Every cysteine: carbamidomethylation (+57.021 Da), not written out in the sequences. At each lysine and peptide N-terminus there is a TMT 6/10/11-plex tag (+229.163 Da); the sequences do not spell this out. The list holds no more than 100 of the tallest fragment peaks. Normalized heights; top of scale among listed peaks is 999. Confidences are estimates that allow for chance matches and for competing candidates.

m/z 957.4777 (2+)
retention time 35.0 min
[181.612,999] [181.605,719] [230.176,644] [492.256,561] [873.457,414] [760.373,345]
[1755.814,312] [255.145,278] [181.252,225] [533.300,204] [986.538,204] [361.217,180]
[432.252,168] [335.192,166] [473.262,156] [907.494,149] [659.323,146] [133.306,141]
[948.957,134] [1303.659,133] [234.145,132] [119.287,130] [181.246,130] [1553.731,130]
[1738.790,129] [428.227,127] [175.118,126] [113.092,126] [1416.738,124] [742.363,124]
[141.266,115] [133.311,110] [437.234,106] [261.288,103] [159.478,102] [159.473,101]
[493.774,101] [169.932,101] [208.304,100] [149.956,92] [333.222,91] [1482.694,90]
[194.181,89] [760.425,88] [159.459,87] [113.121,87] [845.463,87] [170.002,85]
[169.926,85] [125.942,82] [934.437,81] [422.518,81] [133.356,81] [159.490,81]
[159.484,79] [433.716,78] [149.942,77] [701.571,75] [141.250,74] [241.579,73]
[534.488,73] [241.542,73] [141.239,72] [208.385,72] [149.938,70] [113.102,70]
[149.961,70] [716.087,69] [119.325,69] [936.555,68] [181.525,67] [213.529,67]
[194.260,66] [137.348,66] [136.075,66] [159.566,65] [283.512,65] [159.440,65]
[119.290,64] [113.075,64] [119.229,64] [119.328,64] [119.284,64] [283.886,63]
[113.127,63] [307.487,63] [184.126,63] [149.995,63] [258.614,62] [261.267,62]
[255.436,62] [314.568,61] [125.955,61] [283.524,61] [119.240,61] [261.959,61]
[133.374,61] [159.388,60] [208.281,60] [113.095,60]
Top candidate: MATLNFNATGGDGYPR
ID confidence: 90%
Calculated mass: 1912.9304 Da
Backbone bonds with an ion: 7 of 15
Protein: Protein UshA (ushA, P07024)
Position in protein: 493-508
Taxon: Escherichia coli
Labelled peaks: 175.118: y1; 492.256: y4; 1482.694: y14; 1553.731: y15; 361.217: b1; 432.252: b2; 533.300: b3; 760.425: b5; 907.494: b6; 255.145: y2-NH3; 333.222: a1; 948.957: precursor-NH3²⁺; 136.075: immonium Y

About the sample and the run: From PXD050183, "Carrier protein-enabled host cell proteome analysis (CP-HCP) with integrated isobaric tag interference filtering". The sample derives from Escherichia coli. Enzyme: trypsin. The spectra come from Orbitrap Fusion, and fragmentation was by HCD.